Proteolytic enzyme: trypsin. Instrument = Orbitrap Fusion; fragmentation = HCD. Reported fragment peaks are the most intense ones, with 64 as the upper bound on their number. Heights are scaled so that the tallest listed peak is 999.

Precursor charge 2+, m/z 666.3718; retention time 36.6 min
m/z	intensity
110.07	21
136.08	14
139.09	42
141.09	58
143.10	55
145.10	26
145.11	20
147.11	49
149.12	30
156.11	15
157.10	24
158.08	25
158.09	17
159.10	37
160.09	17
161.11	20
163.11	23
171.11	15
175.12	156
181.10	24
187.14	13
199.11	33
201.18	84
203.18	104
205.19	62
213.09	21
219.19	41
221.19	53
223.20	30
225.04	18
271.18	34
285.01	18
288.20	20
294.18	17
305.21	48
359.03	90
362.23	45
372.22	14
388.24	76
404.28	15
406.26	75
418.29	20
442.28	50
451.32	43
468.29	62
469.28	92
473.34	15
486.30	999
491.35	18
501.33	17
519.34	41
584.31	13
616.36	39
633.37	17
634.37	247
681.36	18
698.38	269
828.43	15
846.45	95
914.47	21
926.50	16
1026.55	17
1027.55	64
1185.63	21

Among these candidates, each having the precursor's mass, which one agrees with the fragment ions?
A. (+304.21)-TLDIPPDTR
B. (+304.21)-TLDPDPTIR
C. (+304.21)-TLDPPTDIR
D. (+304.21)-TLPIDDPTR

Choose B, (+304.21)-TLDPDPTIR. In terms of matched b and y ions, the counts are 6 for A, 9 for B, 7 for C and 4 for D.

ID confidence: 98%
Annotated peaks:
| m/z | ion |
|---|---|
| 158.09 | y1-NH3 |
| 171.11 | internal PT-CO |
| 175.12 | y1 |
| 181.10 | internal PT-H2O |
| 199.11 | internal PT |
| 213.09 | internal DP |
| 271.18 | y2-NH3 |
| 288.20 | y2 |
| 372.22 | y3-NH3 |
| 406.26 | b1 |
| 468.29 | y4-H2O |
| 469.28 | y4-NH3 |
| 486.30 | y4 |
| 491.35 | a2 |
| 501.33 | b2-H2O |
| 519.34 | b2 |
| 584.31 | y5-NH3 |
| 616.36 | b3-H2O |
| 634.37 | b3 |
| 681.36 | y6-NH3 |
| 698.38 | y6 |
| 828.43 | b5-H2O |
| 846.45 | b5 |
| 926.50 | y8 |
| 1026.55 | b7-H2O |